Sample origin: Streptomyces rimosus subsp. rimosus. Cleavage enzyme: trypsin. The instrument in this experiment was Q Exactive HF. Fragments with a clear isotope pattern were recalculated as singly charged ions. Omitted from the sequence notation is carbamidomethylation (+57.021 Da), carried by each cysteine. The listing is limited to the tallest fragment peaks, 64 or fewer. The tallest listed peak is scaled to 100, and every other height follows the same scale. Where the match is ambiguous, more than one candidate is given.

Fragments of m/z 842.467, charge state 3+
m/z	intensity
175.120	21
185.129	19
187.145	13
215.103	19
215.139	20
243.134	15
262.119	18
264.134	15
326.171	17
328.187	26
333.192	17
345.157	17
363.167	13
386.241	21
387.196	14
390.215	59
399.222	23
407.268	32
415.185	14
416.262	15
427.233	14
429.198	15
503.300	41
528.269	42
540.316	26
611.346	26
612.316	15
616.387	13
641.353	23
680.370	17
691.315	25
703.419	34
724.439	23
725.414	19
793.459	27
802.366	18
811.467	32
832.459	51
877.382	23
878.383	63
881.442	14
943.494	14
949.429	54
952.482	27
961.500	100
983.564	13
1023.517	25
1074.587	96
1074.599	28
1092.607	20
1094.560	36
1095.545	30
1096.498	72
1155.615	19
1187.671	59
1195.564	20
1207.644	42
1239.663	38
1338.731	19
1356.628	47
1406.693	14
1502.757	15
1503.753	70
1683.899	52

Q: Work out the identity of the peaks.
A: 333.192 y2 +WK, 390.215 y3 +G, 503.300 y4 +L, 616.387 y5 +I, 703.419 y6 +S, 832.459 y7 +E, 961.500 y8 +E, 1074.587 y9 +L, 1187.671 y10 +L, 185.129 b2 +IA, 427.233 b5 +GQG, 540.316 b6 +L, 724.439 b8 +AL, 811.467 b9 +S, 1239.663 b13, 1338.731 b14 +V, 943.494 y8-H2O, 793.459 b9-H2O, 1092.607 b12-H2O, 429.198 PTTE internal, 528.269 PTTEV internal, 641.353 PTTEVL internal

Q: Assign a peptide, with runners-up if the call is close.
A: IAGQGLALSPTTEVLLEESILGWK (99%)

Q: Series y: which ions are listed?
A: y2, y3, y4, y5, y6, y7, y8, y9 and y10.

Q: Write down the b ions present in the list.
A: b2, b5, b6, b8, b9, b13 and b14.

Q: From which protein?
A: Carbamoyl phosphate synthase large chain (carB, A0ABY3ZFN0), residues 197 to 220.